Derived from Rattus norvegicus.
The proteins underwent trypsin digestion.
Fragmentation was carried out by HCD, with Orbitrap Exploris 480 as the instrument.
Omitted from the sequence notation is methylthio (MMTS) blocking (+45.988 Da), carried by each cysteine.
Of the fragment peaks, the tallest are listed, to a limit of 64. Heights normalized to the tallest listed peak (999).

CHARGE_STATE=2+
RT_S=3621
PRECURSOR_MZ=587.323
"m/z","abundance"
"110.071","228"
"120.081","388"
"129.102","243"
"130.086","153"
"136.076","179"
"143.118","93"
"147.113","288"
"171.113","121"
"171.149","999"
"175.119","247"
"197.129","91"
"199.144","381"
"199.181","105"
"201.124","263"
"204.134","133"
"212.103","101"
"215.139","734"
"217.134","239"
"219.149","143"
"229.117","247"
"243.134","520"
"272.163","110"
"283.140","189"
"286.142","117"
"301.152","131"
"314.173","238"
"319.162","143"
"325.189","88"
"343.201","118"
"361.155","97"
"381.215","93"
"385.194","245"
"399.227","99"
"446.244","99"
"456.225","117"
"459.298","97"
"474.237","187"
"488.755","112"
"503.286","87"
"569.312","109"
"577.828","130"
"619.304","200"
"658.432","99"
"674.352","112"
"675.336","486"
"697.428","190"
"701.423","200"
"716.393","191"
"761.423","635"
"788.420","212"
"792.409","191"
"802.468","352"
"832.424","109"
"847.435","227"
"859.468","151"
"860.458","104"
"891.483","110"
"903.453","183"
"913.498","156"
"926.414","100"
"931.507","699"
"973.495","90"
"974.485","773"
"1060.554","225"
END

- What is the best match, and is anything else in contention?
  LEETLEQLAK
Confidence in the match: almost certain

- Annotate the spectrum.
  y1-H2O (129.10) | y1-NH3 (130.09) | y1 (147.11) | y2-NH3 (201.12) | a2 (215.14) | b2 (243.13) | y4 (459.30) | y6 (701.42) | y7 (802.47) | y8-H2O (913.50) | y8 (931.51) | y9 (1060.55)
Probable second peptide in the scan: VVDALGNAIDGK/2 at m/z 586.32, with b2 (199.14) | y2 (204.13) | b3 (314.17) | y3 (319.16) | y5 (503.29) | y7 (674.35) | y10 (973.50)